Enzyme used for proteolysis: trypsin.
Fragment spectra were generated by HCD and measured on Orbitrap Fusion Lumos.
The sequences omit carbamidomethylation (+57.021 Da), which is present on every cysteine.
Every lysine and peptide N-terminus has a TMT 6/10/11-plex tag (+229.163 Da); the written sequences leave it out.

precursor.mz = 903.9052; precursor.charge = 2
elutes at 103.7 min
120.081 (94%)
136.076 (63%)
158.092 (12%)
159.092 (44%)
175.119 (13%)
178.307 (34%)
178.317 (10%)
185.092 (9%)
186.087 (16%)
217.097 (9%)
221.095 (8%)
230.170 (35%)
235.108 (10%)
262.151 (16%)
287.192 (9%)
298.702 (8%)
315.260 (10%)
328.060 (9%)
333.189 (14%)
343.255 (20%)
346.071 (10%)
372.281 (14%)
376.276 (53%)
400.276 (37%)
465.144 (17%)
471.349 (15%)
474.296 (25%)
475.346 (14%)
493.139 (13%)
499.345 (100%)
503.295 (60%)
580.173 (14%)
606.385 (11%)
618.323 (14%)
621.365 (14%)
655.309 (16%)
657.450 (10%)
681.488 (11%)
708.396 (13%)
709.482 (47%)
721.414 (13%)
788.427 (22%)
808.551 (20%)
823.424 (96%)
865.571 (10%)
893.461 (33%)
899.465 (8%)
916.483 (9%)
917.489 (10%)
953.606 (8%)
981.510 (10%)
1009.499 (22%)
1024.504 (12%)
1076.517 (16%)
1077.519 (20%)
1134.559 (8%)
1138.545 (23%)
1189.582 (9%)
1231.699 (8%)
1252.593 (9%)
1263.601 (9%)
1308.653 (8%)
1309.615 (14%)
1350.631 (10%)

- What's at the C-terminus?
  Methionine (M)

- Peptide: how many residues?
  The peptide is 13 residues long.

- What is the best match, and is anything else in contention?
  IMFSDWENGYNAM - 99%

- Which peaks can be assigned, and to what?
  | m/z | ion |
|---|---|
| 120.081 | F immonium |
| 136.076 | Y immonium |
| 159.092 | W immonium |
| 221.095 | y2 |
| 230.170 | whole tag |
| 315.260 | a1 |
| 343.255 | b1 |
| 474.296 | b2 |
| 621.365 | b3 |
| 708.396 | b4 |
| 823.424 | b5 |
| 981.510 | a6 |
| 1009.499 | b6 |
| 1138.545 | b7 |
| 1252.593 | b8 |
| 1309.615 | b9 |

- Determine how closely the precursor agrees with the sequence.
  Expected m/z 903.9051; deviation +0.1 ppm.

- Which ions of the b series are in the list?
  b1, b2, b3, b4, b5, b6, b7, b8 and b9.